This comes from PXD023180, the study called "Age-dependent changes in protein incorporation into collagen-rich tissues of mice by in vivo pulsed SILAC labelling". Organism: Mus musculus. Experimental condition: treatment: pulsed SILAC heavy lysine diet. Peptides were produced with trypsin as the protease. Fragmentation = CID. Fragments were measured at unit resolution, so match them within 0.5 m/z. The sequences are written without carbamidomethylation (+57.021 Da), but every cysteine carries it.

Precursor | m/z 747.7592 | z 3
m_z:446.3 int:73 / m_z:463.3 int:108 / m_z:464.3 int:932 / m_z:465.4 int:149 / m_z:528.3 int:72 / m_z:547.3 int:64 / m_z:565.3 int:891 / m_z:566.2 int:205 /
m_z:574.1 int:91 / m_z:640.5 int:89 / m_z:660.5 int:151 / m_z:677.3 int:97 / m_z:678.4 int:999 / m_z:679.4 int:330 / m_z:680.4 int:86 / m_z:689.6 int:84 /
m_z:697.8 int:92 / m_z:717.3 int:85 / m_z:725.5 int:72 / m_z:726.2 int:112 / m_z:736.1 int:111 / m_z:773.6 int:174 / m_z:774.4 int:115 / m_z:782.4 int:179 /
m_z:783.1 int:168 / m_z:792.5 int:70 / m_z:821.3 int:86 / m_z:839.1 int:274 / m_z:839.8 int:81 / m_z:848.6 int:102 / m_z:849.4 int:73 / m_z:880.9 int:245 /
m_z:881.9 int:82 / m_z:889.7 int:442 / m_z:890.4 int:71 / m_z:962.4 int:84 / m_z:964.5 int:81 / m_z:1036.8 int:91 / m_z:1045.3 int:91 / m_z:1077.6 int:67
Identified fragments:
mz,ion
678.4,y6
464.3,y4
565.3,y5
889.7,b17++
679.4,y6 M+1
839.1,b16++
566.2,y5 M+1
782.4,b15++
773.6,b15-H2O++ or y7-H2O
660.5,y6-H2O
465.4,y4 M+1
726.2,b14++
848.6,y8
697.8,b13++
1045.3,b20++
640.5,b12++
962.4,y9
964.5,b9
446.3,y4-H2O
1077.6,y10
Proposed peptide: GIAVHPELFSIDNGLLTPTLK(+6.02)
How sure: 0.90
Other contenders: nothing close
Modifications: a heavy SILAC label on K21
Calculated mass: 2240.2512 Da
Matched intensity: 74%
Backbone bonds with an ion: 9 of 20
Observed mass: 2240.256 Da
Order not shown by the fragments: G1-F9, S10-I11, P18-L20